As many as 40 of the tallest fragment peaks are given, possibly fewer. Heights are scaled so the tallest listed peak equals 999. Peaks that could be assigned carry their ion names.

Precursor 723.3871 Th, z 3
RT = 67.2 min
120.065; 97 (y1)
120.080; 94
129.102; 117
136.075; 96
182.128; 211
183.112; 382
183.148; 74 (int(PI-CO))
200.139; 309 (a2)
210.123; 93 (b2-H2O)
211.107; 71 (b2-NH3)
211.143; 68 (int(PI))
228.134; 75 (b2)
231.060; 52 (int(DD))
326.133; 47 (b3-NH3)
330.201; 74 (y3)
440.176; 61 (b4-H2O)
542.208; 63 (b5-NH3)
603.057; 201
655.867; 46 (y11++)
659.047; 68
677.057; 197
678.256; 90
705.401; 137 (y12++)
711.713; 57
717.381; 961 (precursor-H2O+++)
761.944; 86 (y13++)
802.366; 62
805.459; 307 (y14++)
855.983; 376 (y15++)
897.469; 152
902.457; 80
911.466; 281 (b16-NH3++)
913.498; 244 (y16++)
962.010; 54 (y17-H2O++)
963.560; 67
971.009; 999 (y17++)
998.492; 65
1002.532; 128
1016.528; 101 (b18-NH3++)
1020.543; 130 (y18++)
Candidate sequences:
  QVDDTSIVVRWSRPQAPIT - secure, 99%
Calculated monoisotopic mass: 2167.1386 Da | Error: +0.4 ppm | Matched intensity: 70% | Bond coverage: 10 of 18 | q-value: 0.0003 | From protein: Fibronectin (FN1, P02751) | Location: 821-839

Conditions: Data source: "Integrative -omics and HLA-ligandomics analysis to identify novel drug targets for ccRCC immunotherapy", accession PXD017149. Taxonomy: Homo sapiens. Recorded for this sample: material: tumor tissue; clinical group: clear cell renal cell carcinoma; extract: HLA class II peptides (Tü39 and L243 immunoprecipitation). No protease digestion was performed before the peptides were measured. How were the spectra acquired? On LTQ Orbitrap, using HCD.